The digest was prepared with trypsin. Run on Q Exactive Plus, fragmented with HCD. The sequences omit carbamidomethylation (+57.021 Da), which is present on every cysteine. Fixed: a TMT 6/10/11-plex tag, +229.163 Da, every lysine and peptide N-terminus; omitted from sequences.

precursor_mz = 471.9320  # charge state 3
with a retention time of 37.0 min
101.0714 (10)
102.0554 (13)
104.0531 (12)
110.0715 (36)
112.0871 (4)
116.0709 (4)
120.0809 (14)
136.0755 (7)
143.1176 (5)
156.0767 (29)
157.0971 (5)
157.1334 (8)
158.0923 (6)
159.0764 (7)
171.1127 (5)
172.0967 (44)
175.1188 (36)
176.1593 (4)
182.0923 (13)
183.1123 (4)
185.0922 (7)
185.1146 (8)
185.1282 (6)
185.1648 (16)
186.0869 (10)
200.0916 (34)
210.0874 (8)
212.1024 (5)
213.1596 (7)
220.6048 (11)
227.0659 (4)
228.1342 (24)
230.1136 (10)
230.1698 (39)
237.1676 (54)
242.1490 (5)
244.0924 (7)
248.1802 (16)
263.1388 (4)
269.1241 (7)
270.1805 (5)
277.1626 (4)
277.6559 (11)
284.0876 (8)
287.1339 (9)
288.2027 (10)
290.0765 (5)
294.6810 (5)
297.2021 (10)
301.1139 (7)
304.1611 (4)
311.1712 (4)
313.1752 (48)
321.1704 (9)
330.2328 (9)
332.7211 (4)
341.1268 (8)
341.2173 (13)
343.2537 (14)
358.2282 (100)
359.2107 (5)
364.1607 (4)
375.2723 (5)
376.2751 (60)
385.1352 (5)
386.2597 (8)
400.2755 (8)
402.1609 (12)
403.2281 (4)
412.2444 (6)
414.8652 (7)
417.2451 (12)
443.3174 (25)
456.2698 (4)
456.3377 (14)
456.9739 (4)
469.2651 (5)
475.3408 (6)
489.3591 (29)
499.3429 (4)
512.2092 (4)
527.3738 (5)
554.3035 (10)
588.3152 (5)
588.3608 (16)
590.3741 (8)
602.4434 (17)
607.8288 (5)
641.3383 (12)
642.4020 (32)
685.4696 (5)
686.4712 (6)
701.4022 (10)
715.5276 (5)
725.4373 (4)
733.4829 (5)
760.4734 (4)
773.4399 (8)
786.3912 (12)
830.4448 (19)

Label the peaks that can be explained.
230.17 → whole tag
175.12 → y1
110.07 → imm(H)
642.40 → b4
456.34 → b2
343.25 → b1
102.06 → imm(E)
104.05 → imm(M)
417.25 → y3
641.34 → y5
277.66 → y4++
554.30 → y4
288.20 → y2
321.17 → y5++
773.44 → b5
158.09 → y1-NH3
527.37 → b3
112.09 → imm(R-NH3)

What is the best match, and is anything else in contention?
LLAN(deam)MSHELR
Probability: 0.90
Alternative assignments: none in contention

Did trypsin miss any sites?
No missed sites.